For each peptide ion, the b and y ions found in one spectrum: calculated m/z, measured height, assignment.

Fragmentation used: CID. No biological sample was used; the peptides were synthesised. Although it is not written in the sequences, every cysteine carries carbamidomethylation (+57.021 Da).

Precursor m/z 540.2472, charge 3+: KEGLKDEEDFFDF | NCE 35
mz:158.087 ab:1 (b3++)
mz:166.086 ab:14 (y1+)
mz:214.629 ab:1 (b4++)
mz:258.145 ab:1 (b2+)
mz:278.676 ab:1 (b5++)
mz:281.113 ab:14 (y2+)
mz:315.166 ab:1 (b3+)
mz:336.190 ab:1 (b6++)
mz:400.711 ab:1 (b7++)
mz:428.182 ab:4 (y3+)
mz:428.250 ab:4 (b4+)
mz:465.232 ab:3 (b8++)
mz:522.746 ab:6 (b9++)
mz:556.345 ab:1 (b5+)
mz:575.250 ab:1 (y4+)
mz:669.814 ab:57 (b11++)
mz:681.298 ab:1 (y11++)
mz:690.277 ab:1 (y5+)
mz:727.328 ab:100 (b12++)
mz:745.820 ab:1 (y12++)
mz:800.415 ab:1 (b7+)
mz:819.320 ab:1 (y6+)
mz:929.457 ab:1 (b8+)
mz:948.362 ab:1 (y7+)
mz:1044.484 ab:1 (b9+)
mz:1063.389 ab:1 (y8+)
mz:1191.484 ab:1 (y9+)
mz:1191.553 ab:1 (b10+)

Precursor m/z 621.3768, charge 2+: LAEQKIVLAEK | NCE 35
mz:185.128 ab:9 (b2+)
mz:276.155 ab:15 (y2+)
mz:280.176 ab:1 (y5++)
mz:314.171 ab:14 (b3+)
mz:342.208 ab:4 (b6++)
mz:347.193 ab:25 (y3+)
mz:400.766 ab:4 (y7++)
mz:442.230 ab:18 (b4+)
mz:448.284 ab:2 (b8++)
mz:460.277 ab:49 (y4+)
mz:464.795 ab:9 (y8++)
mz:483.803 ab:11 (b9++)
mz:529.316 ab:28 (y9++)
mz:548.324 ab:12 (b10++)
mz:559.345 ab:52 (y5+)
mz:564.835 ab:100 (y10++)
mz:570.325 ab:20 (b5+)
mz:672.429 ab:70 (y6+)
mz:683.409 ab:33 (b6+)
mz:782.477 ab:40 (b7+)
mz:800.524 ab:50 (y7+)
mz:895.561 ab:35 (b8+)
mz:928.583 ab:48 (y8+)
mz:966.598 ab:33 (b9+)
mz:1057.625 ab:33 (y9+)
mz:1095.641 ab:39 (b10+)
mz:1128.662 ab:2 (y10+)

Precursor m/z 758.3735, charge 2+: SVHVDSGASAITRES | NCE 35
mz:324.167 ab:18 (b3+)
mz:377.180 ab:1 (b8++)
mz:382.201 ab:1 (y7++)
mz:391.194 ab:3 (y3+)
mz:423.235 ab:11 (b4+)
mz:456.215 ab:2 (b10++)
mz:492.241 ab:12 (y4+)
mz:538.262 ab:22 (b5+)
mz:547.260 ab:1 (y11++)
mz:563.280 ab:1 (b12++)
mz:605.325 ab:11 (y5+)
mz:625.294 ab:12 (b6+)
mz:641.331 ab:25 (b13++)
mz:665.323 ab:100 (y13++)
mz:676.362 ab:13 (y6+)
mz:682.315 ab:7 (b7+)
mz:705.852 ab:47 (b14++)
mz:763.394 ab:5 (y7+)
mz:834.432 ab:6 (y8+)
mz:840.385 ab:3 (b9+)
mz:891.453 ab:14 (y9+)
mz:911.422 ab:5 (b10+)
mz:978.485 ab:26 (y10+)
mz:1024.506 ab:14 (b11+)
mz:1093.512 ab:57 (y11+)
mz:1125.553 ab:2 (b12+)
mz:1192.580 ab:25 (y12+)
mz:1329.639 ab:2 (y13+)

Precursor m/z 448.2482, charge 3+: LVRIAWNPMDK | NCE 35
mz:147.113 ab:2 (y1+)
mz:185.134 ab:9 (b3++)
mz:197.094 ab:1 (y3++)
mz:213.160 ab:5 (b2+)
mz:245.620 ab:21 (y4++)
mz:262.140 ab:3 (y2+)
mz:277.195 ab:5 (b5++)
mz:302.642 ab:11 (y5++)
mz:369.261 ab:5 (b3+)
mz:370.234 ab:19 (b6++)
mz:393.180 ab:5 (y3+)
mz:395.681 ab:7 (y6++)
mz:427.256 ab:47 (b7++)
mz:431.200 ab:3 (y7++)
mz:475.782 ab:2 (b8++)
mz:482.345 ab:2 (b4+)
mz:487.742 ab:1 (y8++)
mz:490.233 ab:100 (y4+)
mz:541.302 ab:2 (b9++)
mz:553.382 ab:17 (b5+)
mz:565.792 ab:46 (y9++)
mz:598.816 ab:7 (b10++)
mz:604.276 ab:22 (y5+)
mz:615.327 ab:17 (y10++)
mz:739.461 ab:11 (b6+)
mz:790.355 ab:7 (y6+)
mz:853.504 ab:10 (b7+)
mz:861.392 ab:1 (y7+)
mz:950.557 ab:1 (b8+)
mz:974.476 ab:1 (y8+)
mz:1081.598 ab:1 (b9+)

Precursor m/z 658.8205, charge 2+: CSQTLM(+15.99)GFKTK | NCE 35
mz:248.070 ab:44 (b2+)
mz:248.160 ab:44 (y2+)
mz:364.194 ab:1 (y6++)
mz:376.129 ab:48 (b3+)
mz:376.255 ab:48 (y3+)
mz:471.260 ab:5 (y8++)
mz:477.176 ab:21 (b4+)
mz:523.324 ab:12 (y4+)
mz:535.244 ab:30 (b9++)
mz:535.289 ab:30 (y9++)
mz:578.805 ab:17 (y10++)
mz:580.345 ab:76 (y5+)
mz:585.768 ab:21 (b10++)
mz:590.260 ab:15 (b5+)
mz:727.381 ab:75 (y6+)
mz:737.296 ab:12 (b6+)
mz:794.317 ab:3 (b7+)
mz:840.465 ab:46 (y7+)
mz:941.386 ab:100 (b8+)
mz:941.512 ab:100 (y8+)
mz:1069.480 ab:39 (b9+)
mz:1069.571 ab:39 (y9+)
mz:1156.603 ab:2 (y10+)
mz:1170.528 ab:29 (b10+)

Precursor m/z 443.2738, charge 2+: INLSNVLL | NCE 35
mz:132.102 ab:18 (y1+)
mz:228.134 ab:3 (b2+)
mz:245.186 ab:27 (y2+)
mz:341.218 ab:8 (b3+)
mz:344.254 ab:16 (y3+)
mz:428.250 ab:47 (b4+)
mz:458.297 ab:3 (y4+)
mz:542.293 ab:20 (b5+)
mz:545.329 ab:5 (y5+)
mz:641.362 ab:48 (b6+)
mz:658.413 ab:4 (y6+)
mz:754.446 ab:100 (b7+)
mz:772.456 ab:2 (y7+)

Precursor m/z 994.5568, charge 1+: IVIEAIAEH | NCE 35
mz:285.119 ab:1 (y2+)
mz:326.244 ab:3 (b3+)
mz:356.156 ab:37 (y3+)
mz:455.286 ab:9 (b4+)
mz:469.241 ab:26 (y4+)
mz:526.324 ab:100 (b5+)
mz:540.278 ab:43 (y5+)
mz:639.408 ab:59 (b6+)
mz:669.320 ab:22 (y6+)
mz:710.445 ab:68 (b7+)
mz:782.404 ab:25 (y7+)
mz:839.487 ab:81 (b8+)
mz:881.473 ab:2 (y8+)

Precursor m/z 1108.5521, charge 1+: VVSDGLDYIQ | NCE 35
mz:401.203 ab:2 (b4+)
mz:423.224 ab:1 (y3+)
mz:458.225 ab:1 (b5+)
mz:538.251 ab:1 (y4+)
mz:571.309 ab:3 (b6+)
mz:651.335 ab:6 (y5+)
mz:686.336 ab:12 (b7+)
mz:708.356 ab:4 (y6+)
mz:823.383 ab:16 (y7+)
mz:849.399 ab:37 (b8+)
mz:910.415 ab:55 (y8+)
mz:962.483 ab:100 (b9+)
mz:1009.484 ab:1 (y9+)